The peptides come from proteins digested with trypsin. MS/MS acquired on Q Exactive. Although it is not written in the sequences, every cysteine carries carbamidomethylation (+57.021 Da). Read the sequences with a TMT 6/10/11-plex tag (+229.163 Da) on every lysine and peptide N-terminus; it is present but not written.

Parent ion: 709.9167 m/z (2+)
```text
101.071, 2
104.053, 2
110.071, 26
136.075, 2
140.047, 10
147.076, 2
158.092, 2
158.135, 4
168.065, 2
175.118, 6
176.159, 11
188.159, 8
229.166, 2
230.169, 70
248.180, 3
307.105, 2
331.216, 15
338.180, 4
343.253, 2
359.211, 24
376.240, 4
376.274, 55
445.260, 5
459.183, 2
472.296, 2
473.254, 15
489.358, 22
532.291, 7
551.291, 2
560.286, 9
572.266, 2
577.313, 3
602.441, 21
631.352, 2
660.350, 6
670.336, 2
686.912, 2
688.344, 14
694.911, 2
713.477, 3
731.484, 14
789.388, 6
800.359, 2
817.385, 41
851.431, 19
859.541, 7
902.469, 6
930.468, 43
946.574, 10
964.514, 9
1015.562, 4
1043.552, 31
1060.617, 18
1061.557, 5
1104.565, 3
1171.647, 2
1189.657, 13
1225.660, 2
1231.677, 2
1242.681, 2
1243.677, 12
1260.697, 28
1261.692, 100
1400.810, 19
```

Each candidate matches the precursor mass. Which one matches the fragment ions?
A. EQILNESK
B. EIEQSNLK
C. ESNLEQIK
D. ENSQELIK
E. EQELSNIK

Choice D (ENSQELIK).

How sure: almost certain, 99%
Peak assignments: 101.071 (Imm-Q); 230.169 (intact tag); 331.216 (a1); 359.211 (b1); 376.274 (y1); 445.260 (a2); 459.183 (int NSQE); 473.254 (b2); 489.358 (y2); 532.291 (a3); 560.286 (b3); 602.441 (y3); 660.350 (a4); 670.336 (b4-H2O); 688.344 (b4); 713.477 (y4-H2O); 731.484 (y4); 789.388 (a5); 800.359 (b5-NH3); 817.385 (b5); 859.541 (y5); 902.469 (a6); 930.468 (b6); 946.574 (y6); 1015.562 (a7); 1043.552 (b7); 1060.617 (y7)